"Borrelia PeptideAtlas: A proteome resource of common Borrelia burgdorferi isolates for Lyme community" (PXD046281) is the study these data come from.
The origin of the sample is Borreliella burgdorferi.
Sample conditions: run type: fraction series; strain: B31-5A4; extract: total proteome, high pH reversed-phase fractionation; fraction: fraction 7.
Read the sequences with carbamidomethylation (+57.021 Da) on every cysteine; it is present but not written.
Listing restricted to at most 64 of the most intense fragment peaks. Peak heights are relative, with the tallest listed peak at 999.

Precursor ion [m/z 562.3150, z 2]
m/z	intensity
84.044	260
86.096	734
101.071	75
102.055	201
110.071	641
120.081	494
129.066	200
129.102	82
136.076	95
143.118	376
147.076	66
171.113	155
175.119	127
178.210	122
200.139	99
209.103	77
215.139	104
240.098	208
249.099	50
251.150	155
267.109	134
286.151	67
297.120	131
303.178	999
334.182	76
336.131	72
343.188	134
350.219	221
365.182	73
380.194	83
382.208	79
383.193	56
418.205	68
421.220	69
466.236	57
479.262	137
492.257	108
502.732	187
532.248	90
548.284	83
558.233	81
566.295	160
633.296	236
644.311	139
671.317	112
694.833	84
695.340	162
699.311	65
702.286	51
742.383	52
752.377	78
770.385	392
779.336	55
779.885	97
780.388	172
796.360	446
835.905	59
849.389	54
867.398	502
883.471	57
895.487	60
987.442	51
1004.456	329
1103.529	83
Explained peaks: [(147.076, "y(1)"), (303.178, "y(2)"), (418.205, "y(3)"), (215.139, "b(2)"), (129.066, "y(1)-H2O"), (286.151, "y(2)-NH3"), (84.044, "Q-NH3 immonium"), (86.096, "L/I immonium"), (101.071, "Q immonium"), (136.076, "Y immonium")]
Proposed sequence: TLSLYKN(deam)RQ, probable, 85% or TLSLYKNRQ with an M+1 precursor, unlikely, 5%
The extra dalton could be deamidation or an isotope peak.
Elemental formula: C49H82N14O16; Calculated mass: 1122.6033 Da; Precursor mass error: +10.8 ppm; Matched intensity: 25%; Stretches of unproven order: T1-L2, S3-K6